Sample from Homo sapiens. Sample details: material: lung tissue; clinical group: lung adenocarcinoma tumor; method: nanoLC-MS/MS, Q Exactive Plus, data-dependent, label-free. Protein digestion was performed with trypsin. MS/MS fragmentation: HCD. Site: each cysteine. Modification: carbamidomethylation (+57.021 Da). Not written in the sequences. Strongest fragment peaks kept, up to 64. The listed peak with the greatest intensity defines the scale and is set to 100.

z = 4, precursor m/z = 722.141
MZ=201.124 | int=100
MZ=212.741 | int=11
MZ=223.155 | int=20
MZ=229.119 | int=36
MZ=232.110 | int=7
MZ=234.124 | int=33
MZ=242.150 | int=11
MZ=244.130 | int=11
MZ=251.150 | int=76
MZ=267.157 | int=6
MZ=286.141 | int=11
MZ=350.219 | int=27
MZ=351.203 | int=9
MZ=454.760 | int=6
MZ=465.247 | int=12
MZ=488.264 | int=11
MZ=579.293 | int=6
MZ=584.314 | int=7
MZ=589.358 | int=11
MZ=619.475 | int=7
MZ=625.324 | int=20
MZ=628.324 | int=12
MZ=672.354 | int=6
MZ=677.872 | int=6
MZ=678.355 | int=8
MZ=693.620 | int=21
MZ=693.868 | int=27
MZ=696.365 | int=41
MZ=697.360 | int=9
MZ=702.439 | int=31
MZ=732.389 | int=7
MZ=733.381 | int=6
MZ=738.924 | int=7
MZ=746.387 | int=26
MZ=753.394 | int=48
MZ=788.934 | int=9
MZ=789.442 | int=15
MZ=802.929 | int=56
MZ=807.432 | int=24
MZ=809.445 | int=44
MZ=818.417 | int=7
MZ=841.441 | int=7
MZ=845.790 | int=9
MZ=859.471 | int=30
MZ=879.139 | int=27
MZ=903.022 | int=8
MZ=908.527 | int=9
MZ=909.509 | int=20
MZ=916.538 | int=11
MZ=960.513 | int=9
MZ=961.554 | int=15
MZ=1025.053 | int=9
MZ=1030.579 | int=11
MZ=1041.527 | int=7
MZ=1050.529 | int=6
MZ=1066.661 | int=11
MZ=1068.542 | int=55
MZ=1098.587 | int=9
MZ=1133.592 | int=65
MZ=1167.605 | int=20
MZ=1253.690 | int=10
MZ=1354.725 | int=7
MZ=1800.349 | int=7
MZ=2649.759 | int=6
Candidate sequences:
* LHVDPENFRLLGNVLVCVLAHHFGK selected as M+1 (prob. 0.90)
Molecular formula: C132H206N38O33S
Explained intensity: 47%
Protein's organism: Homo sapiens
Peak annotations: 223.155 = a2 | 251.150 = b2 | 350.219 = b3 | 351.203 = y3 | 454.760 = y8^2 | 465.247 = b4 | 488.264 = y4 | 584.314 = y10^2 | 625.324 = y5 | 693.620 = y24^4 | 693.868 = y24^4 13C | 696.365 = y6 | 753.394 = b13^2 | 802.929 = b14^2 | 807.432 = y21^3 | 809.445 = y7 | 845.790 = y22^3 | 859.471 = b15^2 | 908.527 = y8 | 1068.542 = y9 | 1167.605 = y10